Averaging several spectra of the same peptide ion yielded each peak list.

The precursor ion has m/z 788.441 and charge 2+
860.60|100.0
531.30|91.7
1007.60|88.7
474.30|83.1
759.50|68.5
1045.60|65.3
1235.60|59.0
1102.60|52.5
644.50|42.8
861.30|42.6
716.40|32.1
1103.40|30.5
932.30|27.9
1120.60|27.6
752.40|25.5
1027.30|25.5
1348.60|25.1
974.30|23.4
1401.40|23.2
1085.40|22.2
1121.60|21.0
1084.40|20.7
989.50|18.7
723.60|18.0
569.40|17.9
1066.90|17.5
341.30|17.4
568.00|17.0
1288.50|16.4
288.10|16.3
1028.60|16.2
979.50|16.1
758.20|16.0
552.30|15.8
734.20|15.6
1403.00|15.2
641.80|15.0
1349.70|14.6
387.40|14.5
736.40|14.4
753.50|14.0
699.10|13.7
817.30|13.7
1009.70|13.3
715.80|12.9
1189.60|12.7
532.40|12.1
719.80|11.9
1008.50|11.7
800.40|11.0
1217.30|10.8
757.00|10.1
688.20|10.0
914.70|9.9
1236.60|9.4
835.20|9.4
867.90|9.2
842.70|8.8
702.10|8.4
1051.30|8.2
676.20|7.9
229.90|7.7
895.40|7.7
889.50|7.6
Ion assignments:
* 288.10 = y2 +IR
* 387.40 = y3 +V
* 474.30 = y4 +S
* 531.30 = y5 +G
* 644.50 = y6 +I
* 759.50 = y7 +D
* 860.60 = y8 +T
* 1007.60 = y9 +F
* 1120.60 = y10 +L
* 1235.60 = y11 +D
* 1348.60 = y12 +L
* 341.30 = b3 +NLL
* 569.40 = b5 +DL
* 716.40 = b6 +F
* 817.30 = b7 +T
* 932.30 = b8 +D
* 1045.60 = b9 +I
* 1102.60 = b10 +G
* 1189.60 = b11 +S
* 1288.50 = b12 +V
* 989.50 = y9-H2O
* 552.30 = b5-NH3
* 800.40 = b7-NH3
* 1028.60 = b9-NH3
* 532.40 = y5 isotope
* 1008.50 = y9 isotope
* 1103.40 = b10 isotope
* 1121.60 = y10 isotope
* 1236.60 = y11 isotope
* 1349.70 = y12 isotope
Best hit: NLLDLFTDIGSVIR (prob. 0.99)
PTMs: none | Chemical formula: C71H118N18O22 | Intensity explained: 67% | Backbone bonds with an ion: 11 of 13 | From protein: Serine/arginine (SR)-type shuttling mRNA binding protein (hrb1, Q9P3U1) | Position in protein: 325-338 | Taxon: Schizosaccharomyces pombe | Order taken from the database: N1-L2, I13-R14

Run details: Organism(s): Schizosaccharomyces pombe. The method of fragmentation was CID. Fragment masses are of low resolution, good to about 0.5 m/z.